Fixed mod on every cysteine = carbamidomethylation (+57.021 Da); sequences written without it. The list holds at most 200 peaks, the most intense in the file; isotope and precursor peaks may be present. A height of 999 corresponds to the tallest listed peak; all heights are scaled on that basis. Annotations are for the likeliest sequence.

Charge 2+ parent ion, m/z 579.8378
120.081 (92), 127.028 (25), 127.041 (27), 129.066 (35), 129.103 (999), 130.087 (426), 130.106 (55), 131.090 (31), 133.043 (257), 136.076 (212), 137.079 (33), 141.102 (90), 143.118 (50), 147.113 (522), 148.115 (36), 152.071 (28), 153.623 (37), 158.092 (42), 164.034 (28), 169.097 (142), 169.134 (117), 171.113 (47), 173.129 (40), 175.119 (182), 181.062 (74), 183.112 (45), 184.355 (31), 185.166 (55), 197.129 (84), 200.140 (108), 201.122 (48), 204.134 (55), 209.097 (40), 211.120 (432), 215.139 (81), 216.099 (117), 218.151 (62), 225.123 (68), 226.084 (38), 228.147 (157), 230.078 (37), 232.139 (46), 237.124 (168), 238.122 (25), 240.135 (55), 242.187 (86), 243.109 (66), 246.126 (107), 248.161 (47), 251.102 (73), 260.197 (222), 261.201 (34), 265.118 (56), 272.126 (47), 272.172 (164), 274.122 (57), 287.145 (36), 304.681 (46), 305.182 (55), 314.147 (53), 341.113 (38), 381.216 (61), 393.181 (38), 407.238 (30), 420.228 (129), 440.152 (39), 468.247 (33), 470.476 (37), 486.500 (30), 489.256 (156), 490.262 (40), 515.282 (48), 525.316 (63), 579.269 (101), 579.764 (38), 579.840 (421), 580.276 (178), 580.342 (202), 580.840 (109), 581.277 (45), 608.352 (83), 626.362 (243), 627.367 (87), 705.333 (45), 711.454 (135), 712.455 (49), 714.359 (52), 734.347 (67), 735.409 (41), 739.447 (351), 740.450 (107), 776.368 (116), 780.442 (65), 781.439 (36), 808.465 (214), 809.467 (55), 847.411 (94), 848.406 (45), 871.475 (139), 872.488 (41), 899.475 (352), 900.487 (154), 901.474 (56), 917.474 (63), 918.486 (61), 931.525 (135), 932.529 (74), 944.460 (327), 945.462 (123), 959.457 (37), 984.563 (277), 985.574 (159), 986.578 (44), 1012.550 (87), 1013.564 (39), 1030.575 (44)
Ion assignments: 147.113 -> y1 +K, 260.197 -> y2 +I, 420.228 -> y3 +C, 735.409 -> y6 +TTL, 931.525 -> y8 +PV, 228.147 -> b2 +AR, 525.316 -> b5 +PVT, 626.362 -> b6 +T, 739.447 -> b7 +L, 899.475 -> b8 +C, 129.103 -> y1-H2O, 130.087 -> y1-NH3, 242.187 -> y2-H2O, 211.120 -> b2-NH3, 407.238 -> b4-NH3, 608.352 -> b6-H2O, 304.681 -> b6-H2O++, 711.454 -> a7, 579.840 -> parent++, 133.043 -> immonium C(cam), 130.106 -> y1-H2O isotope, 131.090 -> y1-NH3 isotope, 148.115 -> y1 isotope, 261.201 -> y2 isotope, 580.342 -> parent++ isotope, 580.840 -> parent++ 2nd isotope, 627.367 -> b6 isotope, 712.455 -> a7 isotope, 740.450 -> b7 isotope, 900.487 -> b8 isotope, 932.529 -> y8 isotope
Candidate: ARPVTTLCIK (firm)
Mods: only the fixed ones; Molecular formula: C50H91N15O14S; Share of listed intensity explained: 49%; Bond coverage: 7 of 9; Residues the ladder does not order: A1-R2, P3-V4

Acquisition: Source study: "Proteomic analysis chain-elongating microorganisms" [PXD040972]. Sample conditions: organism: Clostridium kluyveri-dominated enrichment culture; material: cell pellet; medium: mineral medium. Digested with trypsin. MS/MS on Q Exactive, fragmentation by HCD.